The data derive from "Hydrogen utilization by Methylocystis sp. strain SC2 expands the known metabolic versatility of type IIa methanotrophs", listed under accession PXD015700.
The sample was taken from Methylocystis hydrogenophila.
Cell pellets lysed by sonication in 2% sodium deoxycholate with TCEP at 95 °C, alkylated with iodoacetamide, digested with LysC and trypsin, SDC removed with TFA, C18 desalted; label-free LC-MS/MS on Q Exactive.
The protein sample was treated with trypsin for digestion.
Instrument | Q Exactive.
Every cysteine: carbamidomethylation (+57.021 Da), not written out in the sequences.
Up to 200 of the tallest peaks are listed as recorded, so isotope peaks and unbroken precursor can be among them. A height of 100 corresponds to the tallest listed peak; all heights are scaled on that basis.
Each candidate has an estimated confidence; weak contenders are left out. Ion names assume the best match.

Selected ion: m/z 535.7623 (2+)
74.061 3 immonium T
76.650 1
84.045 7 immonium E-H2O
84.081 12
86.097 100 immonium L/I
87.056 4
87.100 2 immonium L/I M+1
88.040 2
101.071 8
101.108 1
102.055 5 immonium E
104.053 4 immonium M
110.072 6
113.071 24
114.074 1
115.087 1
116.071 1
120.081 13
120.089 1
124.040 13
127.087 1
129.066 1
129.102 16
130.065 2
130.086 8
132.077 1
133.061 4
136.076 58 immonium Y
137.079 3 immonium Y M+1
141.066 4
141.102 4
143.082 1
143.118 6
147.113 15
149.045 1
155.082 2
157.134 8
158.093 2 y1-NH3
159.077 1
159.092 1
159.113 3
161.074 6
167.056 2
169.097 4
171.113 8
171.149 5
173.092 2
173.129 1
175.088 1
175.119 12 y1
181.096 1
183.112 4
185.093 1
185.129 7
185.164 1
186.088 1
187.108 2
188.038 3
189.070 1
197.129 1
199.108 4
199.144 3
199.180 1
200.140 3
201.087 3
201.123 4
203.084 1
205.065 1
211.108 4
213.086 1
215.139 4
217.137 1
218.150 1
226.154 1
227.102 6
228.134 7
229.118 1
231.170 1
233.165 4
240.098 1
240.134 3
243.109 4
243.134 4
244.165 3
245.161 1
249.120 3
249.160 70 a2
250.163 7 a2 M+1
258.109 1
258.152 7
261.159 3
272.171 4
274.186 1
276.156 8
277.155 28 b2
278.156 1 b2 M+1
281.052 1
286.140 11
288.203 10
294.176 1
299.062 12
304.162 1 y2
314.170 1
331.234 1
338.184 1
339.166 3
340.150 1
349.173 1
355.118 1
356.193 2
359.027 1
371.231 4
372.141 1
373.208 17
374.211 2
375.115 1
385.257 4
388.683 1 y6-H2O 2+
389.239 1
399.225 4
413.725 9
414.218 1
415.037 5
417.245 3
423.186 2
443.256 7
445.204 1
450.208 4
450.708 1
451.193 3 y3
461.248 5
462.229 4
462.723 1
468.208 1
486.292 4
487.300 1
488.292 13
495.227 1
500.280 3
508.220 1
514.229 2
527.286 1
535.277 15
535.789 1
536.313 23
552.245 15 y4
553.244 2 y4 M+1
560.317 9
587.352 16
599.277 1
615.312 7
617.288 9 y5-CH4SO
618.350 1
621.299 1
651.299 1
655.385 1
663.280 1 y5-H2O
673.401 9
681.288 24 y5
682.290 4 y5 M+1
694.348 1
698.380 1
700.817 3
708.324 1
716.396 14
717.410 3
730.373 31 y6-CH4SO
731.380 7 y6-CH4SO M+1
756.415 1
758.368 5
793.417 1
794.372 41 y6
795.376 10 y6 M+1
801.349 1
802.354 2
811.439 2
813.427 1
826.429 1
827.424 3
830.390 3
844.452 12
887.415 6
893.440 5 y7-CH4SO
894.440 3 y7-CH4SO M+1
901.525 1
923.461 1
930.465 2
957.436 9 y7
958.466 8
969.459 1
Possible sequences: {"LYLETM[Oxidation]ER": "about even", "LYIETM[Oxidation]ER": "less likely"}
These differ only by I and L, which have the same mass.
Measured neutral mass: 1069.510 Da